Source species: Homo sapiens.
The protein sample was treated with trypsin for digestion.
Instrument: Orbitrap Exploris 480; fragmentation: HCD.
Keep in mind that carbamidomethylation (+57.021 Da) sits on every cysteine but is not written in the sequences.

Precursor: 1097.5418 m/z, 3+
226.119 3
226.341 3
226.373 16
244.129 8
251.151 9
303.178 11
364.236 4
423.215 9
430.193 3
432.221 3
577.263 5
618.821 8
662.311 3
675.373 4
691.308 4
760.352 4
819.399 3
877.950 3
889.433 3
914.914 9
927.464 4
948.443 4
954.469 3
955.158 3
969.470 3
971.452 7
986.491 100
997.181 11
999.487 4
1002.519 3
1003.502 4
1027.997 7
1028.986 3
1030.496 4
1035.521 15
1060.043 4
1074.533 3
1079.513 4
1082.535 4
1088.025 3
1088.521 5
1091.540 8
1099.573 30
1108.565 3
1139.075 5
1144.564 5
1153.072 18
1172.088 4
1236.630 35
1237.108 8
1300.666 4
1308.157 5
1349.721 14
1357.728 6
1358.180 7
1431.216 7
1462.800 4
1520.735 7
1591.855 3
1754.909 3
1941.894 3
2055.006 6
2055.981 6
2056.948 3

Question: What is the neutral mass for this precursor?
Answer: 3289.604 Da, from (m/z − 1.00728) × 3.

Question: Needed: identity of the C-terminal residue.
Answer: Arginine, symbol R.

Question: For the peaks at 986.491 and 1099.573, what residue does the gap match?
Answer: A residue mass of 113.084, that of leucine or isoleucine (L/I), matches the observed gap of 113.082.

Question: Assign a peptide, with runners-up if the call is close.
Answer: ADN[Deamidated]KFNKEQQNAFYEILHLPNLTEEQR
Conf.: 95%

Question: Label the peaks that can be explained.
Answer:
- 986.491: y8
- 1236.630: y10
- 1099.573: y9
- 1153.072: b19^2+
- 1035.521: y17-NH3^2+
- 1349.721: y11
- 303.178: y2
- 997.181: y24^3+
- 251.151: int(LH)
- 914.914: b15^2+
- 1091.540: precursor-H2O^3+
- 618.821: y10^2+
- 244.129: int(N[Deamidated]K)
- 1431.216: y23^2+
- 971.452: b16^2+
- 1027.997: b17^2+
- 2055.006: b17
- 1088.521: b18-NH3^2+ iso1
- 577.263: b5
- 1144.564: b19-NH3^2+
- 1082.535: y9-NH3
- 760.352: b13-NH3^2+
- 364.236: int(ILH)
- 1462.800: y12
- 691.308: b6
- 948.443: b8
- 1172.088: y19^2+
- 1300.666: y21^2+
- 1591.855: y13
- 969.470: y8-NH3
- 432.221: y3
- 819.399: b7
- 1754.909: y14
- 662.311: y5
- 430.193: b4
- 1941.894: b16
- 889.433: y7
- 1088.025: b18-NH3^2+
- 877.950: y14^2+